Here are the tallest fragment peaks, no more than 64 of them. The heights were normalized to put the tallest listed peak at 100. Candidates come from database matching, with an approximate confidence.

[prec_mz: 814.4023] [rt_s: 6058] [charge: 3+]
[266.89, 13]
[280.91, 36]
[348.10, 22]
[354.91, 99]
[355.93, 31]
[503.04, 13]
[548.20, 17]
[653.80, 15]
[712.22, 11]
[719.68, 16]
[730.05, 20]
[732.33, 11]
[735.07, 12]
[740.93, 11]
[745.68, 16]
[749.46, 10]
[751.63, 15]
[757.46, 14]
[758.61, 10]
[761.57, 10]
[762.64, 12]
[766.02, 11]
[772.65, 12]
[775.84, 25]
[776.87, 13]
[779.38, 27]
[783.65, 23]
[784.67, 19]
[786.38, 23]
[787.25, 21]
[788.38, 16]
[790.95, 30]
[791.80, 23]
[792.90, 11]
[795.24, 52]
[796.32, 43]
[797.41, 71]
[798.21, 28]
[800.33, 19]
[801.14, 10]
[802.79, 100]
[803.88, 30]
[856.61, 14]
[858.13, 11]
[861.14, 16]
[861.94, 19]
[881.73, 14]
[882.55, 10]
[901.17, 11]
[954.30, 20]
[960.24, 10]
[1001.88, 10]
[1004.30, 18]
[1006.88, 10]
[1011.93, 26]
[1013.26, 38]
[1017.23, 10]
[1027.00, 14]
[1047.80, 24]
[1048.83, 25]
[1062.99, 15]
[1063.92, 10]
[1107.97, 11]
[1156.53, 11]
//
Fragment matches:
m/z 348.10: y3 +SNK
m/z 1004.30: y9
m/z 881.73: y16 2+
m/z 1062.99: y19 2+ +QAY
m/z 653.80: b12 2+
m/z 719.68: b13 2+ +M
m/z 775.84: b14 2+ +L
m/z 1011.93: b18 2+
m/z 1047.80: b19 2+ +A
Sequence: AVFQAYIEAAEIMLEEDVASNK
Assignment confidence: tentative, 60%
Other possibilities: something unlisted (tentative, 40%)

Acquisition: The digest was prepared with trypsin. Fragmentation = CID. Fragment m/z values are accurate only to about 0.5.